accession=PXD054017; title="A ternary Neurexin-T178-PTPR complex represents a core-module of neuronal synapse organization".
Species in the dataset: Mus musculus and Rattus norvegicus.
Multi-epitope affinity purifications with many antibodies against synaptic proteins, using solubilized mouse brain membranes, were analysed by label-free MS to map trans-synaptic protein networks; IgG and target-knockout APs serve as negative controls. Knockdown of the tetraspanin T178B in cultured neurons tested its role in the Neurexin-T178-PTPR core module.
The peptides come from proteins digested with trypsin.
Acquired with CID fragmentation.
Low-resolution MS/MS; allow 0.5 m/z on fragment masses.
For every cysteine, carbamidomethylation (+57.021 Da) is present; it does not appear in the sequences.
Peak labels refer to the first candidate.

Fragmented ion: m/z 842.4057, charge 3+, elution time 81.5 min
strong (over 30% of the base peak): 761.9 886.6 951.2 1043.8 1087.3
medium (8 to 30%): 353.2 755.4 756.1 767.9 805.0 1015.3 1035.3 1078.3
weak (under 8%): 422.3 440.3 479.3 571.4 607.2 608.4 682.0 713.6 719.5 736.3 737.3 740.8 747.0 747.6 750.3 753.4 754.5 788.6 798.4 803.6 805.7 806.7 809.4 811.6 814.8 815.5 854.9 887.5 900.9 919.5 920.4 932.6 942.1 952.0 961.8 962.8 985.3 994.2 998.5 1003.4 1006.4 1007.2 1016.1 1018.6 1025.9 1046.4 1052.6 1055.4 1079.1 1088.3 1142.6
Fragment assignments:
y5 571.4
y8 +VM[Oxidation]D 932.6
y9 +A 1003.4
y12++ +FVL 682.0
y13++ +F 755.4
y14++ +V 805.0
y15++ +Y 886.6
y16++ +E 951.2
y17++ +Q 1015.3
y18++ +G 1043.8
y19++ +S 1087.3
y20+++ +Q 767.9
b3 +[Gln->pyro-Glu]-QLQ 353.2
b4 +S 440.3
b7 +GQE 754.5
b13++ 761.9
y19-H2O++ 1078.3
b4-H2O 422.3
b5-H2O 479.3
b9-H2O 998.5
Best hit: [Gln->pyro-Glu]-QLQSGQEYVFFVLAVM[Oxidation]DHAESK, 99%
Modifications: cyclisation to pyroglutamate on the N-terminus and oxidation on M16 | Theoretical neutral mass: 2524.1944 Da | Matched intensity: 71% | Bond coverage: 12 of 21 | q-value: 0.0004 | Precursor neutral mass: 2524.195 Da | Order taken from the database: Q1-L2, F11-L13, V15-D17, H18-K22